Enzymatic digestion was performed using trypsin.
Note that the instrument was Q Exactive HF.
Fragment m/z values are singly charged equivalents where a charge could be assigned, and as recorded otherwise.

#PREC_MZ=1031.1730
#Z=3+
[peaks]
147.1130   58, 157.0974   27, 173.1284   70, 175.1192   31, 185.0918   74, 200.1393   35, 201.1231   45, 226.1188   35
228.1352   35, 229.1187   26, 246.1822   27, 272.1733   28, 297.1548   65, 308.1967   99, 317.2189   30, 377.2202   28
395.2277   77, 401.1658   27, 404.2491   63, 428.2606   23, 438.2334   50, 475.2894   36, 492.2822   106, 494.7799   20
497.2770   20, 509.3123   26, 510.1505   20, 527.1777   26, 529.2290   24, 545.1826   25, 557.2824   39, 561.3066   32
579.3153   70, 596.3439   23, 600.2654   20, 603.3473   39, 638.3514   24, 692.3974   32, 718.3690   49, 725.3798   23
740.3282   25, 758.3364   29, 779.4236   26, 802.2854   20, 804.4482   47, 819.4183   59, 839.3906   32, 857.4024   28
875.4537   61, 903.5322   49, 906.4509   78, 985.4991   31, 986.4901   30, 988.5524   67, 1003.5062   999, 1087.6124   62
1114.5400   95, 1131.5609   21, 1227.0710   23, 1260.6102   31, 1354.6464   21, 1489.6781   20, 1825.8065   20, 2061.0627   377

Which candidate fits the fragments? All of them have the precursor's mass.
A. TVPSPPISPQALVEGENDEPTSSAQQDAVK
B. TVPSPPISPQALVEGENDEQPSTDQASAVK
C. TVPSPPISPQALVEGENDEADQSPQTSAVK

B fits best.

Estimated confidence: very strong
Peak assignments: y10 at 1003.5062 | internal-PSPPI at 492.2822 | internal-PPI at 308.1967 | y11-NH3 at 1114.5400 | y9 at 906.4509 | internal-SPPI at 395.2277 | internal-PS at 185.0918 | b6 at 579.3153 | a2 at 173.1284 | internal-PQA at 297.1548 | y4 at 404.2491 | y8 at 819.4183 | y1 at 147.1130 | y7 at 718.3690 | b2 at 201.1231 | y11-H2O^2+ at 557.2824 | y6 at 603.3473 | y5 at 475.2894 | internal-PQ at 226.1188 | b6-H2O at 561.3066 | b7 at 692.3974 | y10-H2O at 985.4991 | y12 at 1260.6102 | y3 at 317.2189 | y10-NH3 at 986.4901 | internal-PSTD at 401.1658 | y2 at 246.1822 | internal-PS-CO at 157.0974 | internal-VE at 229.1187 | b8 at 779.4236 | internal-PQALV at 509.3123 | internal-PSTDQ at 529.2290 | internal-PQALVE at 638.3514 | y11 at 1131.5609 | internal-PSTDQA at 600.2654 | y14 at 1489.6781